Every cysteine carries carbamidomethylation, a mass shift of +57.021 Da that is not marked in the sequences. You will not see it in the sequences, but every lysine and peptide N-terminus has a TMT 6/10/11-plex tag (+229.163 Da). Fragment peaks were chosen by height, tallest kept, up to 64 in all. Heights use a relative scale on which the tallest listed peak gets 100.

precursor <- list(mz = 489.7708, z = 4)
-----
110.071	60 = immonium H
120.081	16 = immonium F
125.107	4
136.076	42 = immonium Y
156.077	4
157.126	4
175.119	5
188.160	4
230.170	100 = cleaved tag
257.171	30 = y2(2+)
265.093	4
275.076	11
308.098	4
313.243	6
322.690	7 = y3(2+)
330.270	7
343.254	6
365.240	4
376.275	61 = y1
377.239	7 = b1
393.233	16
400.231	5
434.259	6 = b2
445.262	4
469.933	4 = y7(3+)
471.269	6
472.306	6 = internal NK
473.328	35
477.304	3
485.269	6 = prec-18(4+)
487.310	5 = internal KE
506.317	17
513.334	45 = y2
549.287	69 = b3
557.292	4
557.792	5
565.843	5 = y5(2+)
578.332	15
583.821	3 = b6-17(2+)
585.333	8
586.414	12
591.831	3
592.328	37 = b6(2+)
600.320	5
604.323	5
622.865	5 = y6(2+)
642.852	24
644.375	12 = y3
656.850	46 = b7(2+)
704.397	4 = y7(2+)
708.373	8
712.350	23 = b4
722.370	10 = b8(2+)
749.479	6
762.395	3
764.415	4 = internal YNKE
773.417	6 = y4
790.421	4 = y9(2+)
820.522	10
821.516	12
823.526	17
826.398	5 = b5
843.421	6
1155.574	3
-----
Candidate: FGDYNKEMHK
Match probability: 99%
PTMs: only the fixed ones; Precursor mass error: -0.1 ppm; Explained intensity: 68%; Cleavages seen: 9 of 9; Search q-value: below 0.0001; Taxon: Mus musculus; Measured neutral mass: 1955.054 Da

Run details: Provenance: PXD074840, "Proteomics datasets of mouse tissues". Taxon: Mus musculus. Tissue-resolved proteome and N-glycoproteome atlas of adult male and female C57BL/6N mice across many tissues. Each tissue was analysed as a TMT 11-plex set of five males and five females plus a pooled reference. Recorded for this sample: strain: C57BL/6N; sex: male and female mixed in TMT set. Enzyme: trypsin. Note that the data were acquired on Orbitrap Exploris 240 with HCD fragmentation.